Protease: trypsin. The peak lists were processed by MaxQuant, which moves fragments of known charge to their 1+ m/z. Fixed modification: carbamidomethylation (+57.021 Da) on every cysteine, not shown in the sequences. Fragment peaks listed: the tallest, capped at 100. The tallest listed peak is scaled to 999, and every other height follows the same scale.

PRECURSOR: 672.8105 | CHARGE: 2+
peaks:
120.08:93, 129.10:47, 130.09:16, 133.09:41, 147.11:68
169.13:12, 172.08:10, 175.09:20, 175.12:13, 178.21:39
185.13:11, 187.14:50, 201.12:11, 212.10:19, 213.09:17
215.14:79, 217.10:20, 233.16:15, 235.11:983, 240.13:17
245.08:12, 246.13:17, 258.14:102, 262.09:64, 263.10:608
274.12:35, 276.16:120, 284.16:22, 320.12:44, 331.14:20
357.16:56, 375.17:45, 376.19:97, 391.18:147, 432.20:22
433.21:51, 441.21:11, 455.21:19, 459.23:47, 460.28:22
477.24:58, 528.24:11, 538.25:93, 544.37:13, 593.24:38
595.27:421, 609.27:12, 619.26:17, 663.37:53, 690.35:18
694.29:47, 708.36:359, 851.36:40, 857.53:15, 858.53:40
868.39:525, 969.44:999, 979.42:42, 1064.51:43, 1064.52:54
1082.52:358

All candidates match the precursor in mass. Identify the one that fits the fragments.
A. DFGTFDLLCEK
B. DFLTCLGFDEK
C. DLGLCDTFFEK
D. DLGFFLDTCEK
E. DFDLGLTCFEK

The answer is DFLTCLGFDEK, option B.

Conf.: 99%
Annotation: 120.08: immonium F, 129.10: y1-H2O, 130.09: y1-NH3, 147.11: y1, 187.14: internal-LT-CO, 215.14: internal-LT, 235.11: a2, 245.08: internal-DE, 246.13: internal-CL-CO, 258.14: y2-H2O, 262.09: internal-TC, 263.10: b2, 274.12: internal-CL, 276.16: y2, 320.12: internal-GFD, 331.14: internal-CLG, 357.16: internal-LTC-H2O, 375.17: internal-LTC, 376.19: b3, 391.18: y3, 432.20: internal-TCLG, 433.21: internal-LGFD, 459.23: b4-H2O, 477.24: b4, 538.25: y4, 595.27: y5, 619.26: b5-H2O, 690.35: y6-H2O, 708.36: y6, 851.36: y7-NH3, 868.39: y7, 969.44: y8, 1064.51: y9-H2O, 1082.52: y9